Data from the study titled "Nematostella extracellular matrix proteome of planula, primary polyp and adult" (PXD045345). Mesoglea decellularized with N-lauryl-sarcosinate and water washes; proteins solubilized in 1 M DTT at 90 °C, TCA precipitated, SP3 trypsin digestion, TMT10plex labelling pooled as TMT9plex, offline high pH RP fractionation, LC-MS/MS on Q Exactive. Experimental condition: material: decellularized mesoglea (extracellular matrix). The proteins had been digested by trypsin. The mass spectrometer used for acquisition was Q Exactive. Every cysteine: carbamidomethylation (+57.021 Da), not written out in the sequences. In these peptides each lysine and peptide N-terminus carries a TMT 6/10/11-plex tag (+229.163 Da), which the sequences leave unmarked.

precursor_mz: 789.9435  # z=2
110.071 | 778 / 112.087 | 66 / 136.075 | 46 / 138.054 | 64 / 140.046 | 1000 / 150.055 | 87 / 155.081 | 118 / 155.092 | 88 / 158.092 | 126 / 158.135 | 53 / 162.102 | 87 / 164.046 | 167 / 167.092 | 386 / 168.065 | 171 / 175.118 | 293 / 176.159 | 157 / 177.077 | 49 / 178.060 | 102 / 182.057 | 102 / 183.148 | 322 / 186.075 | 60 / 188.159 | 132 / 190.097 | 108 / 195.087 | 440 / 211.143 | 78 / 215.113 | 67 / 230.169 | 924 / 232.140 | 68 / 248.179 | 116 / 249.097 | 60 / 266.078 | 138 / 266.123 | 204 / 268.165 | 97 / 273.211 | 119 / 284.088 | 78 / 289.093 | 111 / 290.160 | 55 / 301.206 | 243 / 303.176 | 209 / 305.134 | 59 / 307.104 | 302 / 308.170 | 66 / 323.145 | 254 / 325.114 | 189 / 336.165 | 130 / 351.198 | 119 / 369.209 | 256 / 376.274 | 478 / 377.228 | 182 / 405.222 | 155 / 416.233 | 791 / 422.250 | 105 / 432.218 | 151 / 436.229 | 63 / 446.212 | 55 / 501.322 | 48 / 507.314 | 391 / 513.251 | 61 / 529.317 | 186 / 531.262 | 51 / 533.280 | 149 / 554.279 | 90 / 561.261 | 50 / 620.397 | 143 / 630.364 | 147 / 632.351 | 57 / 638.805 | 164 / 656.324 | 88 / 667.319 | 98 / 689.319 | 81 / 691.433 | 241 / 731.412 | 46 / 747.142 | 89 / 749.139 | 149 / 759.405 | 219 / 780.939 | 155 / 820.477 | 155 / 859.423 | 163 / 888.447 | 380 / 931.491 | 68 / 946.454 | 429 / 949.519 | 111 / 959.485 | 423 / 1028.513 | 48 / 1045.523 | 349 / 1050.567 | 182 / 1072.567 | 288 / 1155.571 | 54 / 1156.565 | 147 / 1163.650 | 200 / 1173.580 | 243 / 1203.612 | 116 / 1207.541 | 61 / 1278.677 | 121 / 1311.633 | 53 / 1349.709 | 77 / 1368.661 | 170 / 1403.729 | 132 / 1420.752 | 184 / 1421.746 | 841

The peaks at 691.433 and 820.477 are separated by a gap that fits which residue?
For a gap of 129.044, the match is glutamate (E), with residue mass 129.043.

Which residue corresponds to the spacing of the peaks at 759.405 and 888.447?
With a residue mass of 129.043, glutamate (E) matches the gap of 129.042.

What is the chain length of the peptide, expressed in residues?
10 residues.

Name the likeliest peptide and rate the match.
ADLTEEAIMK
Posterior probability: 0.99
Other candidates: none in contention

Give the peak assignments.
y(1) 376.274
y(2) 507.314
y(3) 620.397
y(4) 691.433
y(5) 820.477
y(6) 949.519
y(7) 1050.567
y(8) 1163.650
y(9) 1278.677
b(1) 301.206
b(2) 416.233
b(3) 529.317
b(4) 630.364
b(5) 759.405
b(6) 888.447
b(7) 959.485
b(8) 1072.567
b(9) 1203.612
a(1) 273.211
a(3) 501.322
a(5) 731.412
a(7) 931.491
parent-18^2 780.939
cleaved tag 230.169